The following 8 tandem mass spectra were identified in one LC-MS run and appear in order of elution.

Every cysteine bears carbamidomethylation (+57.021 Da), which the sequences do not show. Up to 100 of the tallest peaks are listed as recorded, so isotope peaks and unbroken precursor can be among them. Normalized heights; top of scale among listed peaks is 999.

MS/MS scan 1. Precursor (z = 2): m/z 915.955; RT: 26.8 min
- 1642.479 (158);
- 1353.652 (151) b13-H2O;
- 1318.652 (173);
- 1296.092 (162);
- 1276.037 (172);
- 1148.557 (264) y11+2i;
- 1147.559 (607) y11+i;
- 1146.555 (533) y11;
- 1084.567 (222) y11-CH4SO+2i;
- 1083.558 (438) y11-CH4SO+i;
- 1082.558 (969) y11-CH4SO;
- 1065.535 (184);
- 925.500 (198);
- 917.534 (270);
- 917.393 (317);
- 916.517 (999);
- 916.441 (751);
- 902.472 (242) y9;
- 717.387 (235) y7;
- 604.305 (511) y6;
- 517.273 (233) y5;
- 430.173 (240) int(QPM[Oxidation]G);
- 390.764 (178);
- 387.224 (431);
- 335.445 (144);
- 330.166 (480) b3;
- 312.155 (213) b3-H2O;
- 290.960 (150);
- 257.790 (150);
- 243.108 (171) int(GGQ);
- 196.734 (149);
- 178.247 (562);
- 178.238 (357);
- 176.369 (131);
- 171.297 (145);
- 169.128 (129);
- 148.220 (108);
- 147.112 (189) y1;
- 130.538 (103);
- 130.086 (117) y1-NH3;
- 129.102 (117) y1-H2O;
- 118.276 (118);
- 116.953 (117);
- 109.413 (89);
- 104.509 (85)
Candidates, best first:
- ITDLNQPM[Oxidation]GQLSGGQQK | 0.90

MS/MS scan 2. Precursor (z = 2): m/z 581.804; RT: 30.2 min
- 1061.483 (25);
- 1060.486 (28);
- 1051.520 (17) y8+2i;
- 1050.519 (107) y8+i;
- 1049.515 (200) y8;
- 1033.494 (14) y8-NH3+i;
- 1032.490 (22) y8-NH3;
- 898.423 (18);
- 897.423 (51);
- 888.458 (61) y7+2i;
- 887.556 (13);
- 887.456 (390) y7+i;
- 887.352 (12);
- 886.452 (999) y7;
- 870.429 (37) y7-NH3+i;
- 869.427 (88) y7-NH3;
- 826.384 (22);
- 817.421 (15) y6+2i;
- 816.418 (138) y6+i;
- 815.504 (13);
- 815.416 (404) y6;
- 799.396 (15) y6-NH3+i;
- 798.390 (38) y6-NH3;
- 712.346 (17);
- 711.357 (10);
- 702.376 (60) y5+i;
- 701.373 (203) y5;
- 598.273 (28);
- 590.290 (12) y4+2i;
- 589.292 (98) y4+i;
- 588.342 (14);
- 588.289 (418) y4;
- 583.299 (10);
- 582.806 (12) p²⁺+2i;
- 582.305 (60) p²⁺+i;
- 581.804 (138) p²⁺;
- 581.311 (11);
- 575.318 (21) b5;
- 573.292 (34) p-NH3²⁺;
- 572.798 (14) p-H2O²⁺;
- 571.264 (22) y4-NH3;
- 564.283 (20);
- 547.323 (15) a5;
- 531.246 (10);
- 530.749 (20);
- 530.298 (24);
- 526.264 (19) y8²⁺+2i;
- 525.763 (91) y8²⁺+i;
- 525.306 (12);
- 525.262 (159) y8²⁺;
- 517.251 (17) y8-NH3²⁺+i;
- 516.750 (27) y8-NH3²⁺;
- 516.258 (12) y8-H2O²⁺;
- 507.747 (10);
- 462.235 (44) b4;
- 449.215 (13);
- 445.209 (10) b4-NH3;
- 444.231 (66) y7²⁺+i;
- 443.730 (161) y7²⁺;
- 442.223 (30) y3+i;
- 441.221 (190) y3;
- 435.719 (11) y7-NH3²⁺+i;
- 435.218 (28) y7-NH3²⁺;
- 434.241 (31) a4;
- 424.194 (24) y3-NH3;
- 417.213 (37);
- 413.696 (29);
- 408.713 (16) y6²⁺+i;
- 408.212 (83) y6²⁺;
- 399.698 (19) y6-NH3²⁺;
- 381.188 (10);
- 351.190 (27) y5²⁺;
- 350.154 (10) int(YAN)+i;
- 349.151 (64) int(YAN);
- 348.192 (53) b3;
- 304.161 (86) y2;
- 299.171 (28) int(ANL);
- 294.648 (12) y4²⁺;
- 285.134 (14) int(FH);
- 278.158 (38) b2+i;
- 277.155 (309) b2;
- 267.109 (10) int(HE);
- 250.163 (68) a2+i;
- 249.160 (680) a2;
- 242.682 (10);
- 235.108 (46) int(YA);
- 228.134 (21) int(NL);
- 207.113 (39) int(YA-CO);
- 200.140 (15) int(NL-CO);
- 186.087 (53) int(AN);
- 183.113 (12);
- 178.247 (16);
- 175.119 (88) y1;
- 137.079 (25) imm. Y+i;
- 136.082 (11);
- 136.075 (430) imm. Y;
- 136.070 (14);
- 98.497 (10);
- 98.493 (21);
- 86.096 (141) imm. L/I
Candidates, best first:
- LYANLFHER | 0.99

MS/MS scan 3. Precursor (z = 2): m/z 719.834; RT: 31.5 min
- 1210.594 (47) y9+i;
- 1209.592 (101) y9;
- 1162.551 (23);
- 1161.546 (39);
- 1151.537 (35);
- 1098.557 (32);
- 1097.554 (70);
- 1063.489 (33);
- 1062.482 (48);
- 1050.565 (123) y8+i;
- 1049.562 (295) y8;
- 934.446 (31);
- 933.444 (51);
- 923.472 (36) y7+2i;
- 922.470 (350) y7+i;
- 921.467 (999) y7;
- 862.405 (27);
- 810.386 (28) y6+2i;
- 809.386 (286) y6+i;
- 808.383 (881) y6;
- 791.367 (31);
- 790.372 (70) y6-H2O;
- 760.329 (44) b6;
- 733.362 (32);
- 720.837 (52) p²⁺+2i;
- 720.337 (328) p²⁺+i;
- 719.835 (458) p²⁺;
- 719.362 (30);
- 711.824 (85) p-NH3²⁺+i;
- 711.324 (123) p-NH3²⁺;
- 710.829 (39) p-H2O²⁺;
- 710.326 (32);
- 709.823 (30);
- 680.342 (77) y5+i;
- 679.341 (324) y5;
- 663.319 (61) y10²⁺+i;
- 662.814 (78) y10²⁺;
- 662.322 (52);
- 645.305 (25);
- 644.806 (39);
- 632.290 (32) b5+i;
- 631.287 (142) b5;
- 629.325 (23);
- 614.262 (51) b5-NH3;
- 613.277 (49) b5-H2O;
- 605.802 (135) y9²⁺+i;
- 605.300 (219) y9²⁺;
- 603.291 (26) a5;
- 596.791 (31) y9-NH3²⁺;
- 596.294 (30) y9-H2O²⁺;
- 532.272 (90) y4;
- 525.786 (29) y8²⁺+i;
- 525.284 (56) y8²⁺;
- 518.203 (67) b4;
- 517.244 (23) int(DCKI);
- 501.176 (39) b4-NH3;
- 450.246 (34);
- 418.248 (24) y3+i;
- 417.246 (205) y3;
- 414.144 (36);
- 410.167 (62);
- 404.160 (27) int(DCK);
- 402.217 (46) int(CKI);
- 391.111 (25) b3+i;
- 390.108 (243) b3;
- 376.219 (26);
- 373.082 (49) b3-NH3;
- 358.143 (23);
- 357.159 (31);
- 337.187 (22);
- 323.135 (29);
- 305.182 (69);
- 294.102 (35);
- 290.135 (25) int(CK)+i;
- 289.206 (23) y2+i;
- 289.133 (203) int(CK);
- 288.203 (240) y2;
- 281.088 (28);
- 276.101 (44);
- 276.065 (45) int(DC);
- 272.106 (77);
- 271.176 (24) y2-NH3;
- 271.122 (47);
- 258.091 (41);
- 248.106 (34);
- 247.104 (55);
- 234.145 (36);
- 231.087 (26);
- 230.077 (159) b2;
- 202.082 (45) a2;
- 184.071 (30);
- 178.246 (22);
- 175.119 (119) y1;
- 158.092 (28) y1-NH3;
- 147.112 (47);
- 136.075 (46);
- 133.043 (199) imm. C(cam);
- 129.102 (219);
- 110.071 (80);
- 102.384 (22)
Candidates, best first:
- NDCKIEFDELR | 0.99

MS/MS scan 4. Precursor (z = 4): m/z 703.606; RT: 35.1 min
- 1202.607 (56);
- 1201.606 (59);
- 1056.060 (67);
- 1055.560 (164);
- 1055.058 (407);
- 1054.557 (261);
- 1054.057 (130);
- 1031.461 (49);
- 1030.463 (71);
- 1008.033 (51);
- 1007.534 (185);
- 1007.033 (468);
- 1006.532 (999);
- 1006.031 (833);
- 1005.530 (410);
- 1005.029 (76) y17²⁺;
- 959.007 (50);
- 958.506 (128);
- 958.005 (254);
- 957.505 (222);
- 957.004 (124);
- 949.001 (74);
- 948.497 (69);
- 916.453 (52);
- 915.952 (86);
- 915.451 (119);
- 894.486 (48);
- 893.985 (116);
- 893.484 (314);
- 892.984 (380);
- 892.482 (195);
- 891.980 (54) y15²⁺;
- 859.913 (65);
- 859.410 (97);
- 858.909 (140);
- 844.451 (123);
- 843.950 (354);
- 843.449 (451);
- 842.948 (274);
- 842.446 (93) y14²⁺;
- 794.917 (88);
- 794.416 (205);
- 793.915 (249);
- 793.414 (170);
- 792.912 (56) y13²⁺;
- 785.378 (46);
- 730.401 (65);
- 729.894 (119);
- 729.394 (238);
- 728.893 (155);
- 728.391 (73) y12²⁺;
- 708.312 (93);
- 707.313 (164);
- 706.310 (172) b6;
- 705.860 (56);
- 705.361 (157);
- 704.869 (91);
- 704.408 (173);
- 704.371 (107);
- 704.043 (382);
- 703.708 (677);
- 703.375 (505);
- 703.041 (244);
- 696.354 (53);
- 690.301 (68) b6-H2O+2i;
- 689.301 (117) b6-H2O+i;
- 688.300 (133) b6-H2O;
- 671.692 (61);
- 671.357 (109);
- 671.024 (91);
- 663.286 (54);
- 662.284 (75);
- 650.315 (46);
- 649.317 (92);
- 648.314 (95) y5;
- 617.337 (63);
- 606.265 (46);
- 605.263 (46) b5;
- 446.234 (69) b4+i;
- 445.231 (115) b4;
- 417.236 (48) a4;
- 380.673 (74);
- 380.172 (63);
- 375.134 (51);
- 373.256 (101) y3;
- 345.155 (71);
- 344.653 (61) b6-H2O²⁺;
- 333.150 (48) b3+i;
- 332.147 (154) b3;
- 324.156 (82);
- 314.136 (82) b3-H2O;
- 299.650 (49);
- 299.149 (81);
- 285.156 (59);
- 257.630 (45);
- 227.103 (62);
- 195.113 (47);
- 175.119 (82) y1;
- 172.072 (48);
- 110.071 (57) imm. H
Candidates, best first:
- HGHICTPPEVVEVRPQVLDCDVVR | 0.99

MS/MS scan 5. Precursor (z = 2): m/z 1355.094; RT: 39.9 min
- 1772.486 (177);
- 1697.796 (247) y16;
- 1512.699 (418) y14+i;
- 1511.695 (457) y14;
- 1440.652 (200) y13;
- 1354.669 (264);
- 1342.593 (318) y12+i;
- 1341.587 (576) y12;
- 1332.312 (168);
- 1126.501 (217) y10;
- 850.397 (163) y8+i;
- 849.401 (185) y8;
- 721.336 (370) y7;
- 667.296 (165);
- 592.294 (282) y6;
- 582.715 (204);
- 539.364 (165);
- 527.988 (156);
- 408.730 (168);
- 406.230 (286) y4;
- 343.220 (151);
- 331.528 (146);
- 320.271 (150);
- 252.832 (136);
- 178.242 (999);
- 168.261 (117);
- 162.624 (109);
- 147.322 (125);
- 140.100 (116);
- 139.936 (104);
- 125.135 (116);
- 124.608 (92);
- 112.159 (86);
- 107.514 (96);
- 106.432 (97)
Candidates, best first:
- GDNSQAEFYSVAVTNNYQEADTGTK | 0.90

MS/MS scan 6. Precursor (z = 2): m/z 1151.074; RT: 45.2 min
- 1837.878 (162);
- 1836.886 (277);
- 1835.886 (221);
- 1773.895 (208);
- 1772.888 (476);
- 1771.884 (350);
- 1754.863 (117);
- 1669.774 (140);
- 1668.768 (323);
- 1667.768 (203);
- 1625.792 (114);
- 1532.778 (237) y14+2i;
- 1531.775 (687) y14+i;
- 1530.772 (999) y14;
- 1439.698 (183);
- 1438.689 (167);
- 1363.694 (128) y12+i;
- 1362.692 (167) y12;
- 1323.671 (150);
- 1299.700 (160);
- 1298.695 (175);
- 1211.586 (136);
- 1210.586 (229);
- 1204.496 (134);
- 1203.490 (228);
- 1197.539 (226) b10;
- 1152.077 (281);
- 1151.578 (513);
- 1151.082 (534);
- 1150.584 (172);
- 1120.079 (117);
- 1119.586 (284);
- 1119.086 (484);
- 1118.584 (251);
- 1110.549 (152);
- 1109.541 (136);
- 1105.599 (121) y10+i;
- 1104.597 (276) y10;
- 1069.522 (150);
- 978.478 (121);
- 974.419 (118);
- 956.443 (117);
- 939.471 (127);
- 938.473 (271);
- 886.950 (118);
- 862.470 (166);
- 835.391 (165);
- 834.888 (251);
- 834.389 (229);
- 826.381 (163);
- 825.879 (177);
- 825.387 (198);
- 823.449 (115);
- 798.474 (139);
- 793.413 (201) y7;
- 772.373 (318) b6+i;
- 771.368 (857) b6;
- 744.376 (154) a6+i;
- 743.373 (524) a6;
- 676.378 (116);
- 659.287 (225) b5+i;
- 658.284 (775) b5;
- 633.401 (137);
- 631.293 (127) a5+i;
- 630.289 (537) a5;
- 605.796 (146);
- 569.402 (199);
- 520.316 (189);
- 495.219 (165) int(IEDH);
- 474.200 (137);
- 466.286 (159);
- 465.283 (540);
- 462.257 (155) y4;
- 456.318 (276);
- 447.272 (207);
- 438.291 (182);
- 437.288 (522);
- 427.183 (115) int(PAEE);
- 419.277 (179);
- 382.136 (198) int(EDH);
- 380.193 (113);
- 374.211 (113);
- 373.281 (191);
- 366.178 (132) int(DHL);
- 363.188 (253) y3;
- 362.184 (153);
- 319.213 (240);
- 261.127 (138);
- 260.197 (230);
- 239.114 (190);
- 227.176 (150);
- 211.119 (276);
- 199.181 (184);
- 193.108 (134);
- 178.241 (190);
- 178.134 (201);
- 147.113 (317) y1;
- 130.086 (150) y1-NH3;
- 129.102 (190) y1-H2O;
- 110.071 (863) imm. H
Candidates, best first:
- YIEDHLPAEEPTLSMLVSEK | 0.99

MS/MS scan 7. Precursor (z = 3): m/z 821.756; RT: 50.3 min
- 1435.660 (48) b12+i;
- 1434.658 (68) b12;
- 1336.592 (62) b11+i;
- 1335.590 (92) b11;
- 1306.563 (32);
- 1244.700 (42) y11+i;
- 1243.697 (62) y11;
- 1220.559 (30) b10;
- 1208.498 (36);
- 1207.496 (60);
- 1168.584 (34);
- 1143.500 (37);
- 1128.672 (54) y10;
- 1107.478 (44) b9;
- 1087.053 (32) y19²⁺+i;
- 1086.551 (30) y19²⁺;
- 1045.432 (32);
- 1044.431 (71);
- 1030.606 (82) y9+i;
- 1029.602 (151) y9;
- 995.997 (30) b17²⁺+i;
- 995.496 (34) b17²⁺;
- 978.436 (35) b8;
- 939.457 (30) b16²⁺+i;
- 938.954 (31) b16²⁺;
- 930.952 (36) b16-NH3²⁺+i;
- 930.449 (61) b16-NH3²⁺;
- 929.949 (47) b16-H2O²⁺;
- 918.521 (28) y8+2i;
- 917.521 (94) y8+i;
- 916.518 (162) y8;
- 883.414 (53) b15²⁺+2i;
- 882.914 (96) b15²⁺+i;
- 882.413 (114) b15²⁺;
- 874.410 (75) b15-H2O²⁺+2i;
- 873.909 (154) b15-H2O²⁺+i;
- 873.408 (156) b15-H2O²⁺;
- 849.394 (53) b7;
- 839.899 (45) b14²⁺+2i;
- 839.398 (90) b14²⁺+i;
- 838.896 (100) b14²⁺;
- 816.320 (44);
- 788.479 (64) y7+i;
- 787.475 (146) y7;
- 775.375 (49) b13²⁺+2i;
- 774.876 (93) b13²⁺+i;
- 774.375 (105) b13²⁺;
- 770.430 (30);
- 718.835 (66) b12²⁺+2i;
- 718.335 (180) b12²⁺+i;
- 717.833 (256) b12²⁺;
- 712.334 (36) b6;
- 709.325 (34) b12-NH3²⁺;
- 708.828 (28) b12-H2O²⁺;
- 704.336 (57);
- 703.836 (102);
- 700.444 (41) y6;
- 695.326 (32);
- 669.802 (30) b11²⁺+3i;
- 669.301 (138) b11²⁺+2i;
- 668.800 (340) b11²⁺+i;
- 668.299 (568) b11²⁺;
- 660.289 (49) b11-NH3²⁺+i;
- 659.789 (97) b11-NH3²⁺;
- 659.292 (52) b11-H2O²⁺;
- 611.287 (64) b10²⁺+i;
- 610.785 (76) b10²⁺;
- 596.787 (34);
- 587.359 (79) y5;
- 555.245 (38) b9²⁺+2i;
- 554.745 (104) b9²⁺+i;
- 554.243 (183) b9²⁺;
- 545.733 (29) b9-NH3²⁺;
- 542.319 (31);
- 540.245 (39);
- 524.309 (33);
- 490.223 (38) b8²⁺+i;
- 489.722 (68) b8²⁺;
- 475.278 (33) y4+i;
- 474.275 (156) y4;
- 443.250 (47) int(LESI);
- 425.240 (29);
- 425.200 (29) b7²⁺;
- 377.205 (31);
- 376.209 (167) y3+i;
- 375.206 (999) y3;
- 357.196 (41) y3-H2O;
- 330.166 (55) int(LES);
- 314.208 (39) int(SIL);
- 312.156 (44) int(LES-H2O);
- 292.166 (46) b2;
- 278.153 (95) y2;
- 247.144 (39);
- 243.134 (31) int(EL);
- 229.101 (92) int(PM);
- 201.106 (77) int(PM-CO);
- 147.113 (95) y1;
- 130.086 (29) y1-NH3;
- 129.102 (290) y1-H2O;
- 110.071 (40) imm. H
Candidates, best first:
- KYSTMTHEELDVLESILVPMK | 0.99

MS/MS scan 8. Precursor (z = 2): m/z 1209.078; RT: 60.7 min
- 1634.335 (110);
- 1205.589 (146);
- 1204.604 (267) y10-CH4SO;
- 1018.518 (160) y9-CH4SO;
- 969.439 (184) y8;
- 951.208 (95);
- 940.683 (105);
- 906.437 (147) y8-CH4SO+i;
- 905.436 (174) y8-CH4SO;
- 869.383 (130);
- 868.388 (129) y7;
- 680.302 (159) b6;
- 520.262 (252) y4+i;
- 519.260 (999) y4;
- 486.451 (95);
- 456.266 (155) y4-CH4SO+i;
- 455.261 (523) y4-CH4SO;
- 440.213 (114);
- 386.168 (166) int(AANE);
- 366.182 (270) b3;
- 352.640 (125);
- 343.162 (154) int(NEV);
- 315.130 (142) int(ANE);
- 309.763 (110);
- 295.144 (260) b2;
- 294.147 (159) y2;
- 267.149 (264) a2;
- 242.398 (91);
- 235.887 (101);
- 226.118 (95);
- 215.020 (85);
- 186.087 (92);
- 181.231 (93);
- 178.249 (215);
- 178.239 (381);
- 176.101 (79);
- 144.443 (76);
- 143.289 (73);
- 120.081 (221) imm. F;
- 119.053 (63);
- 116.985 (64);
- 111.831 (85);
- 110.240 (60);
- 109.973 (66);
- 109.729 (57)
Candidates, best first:
- FFAANEVQEIWLTFSDPQM[Oxidation]K | 0.90

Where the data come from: organism=Prevotella intermedia ATCC 25611 = DSM 20706. Recorded for this sample: strain: ATCC 25611. Proteolytic enzyme: trypsin. Which instrument and fragmentation? Orbitrap Fusion Lumos and HCD.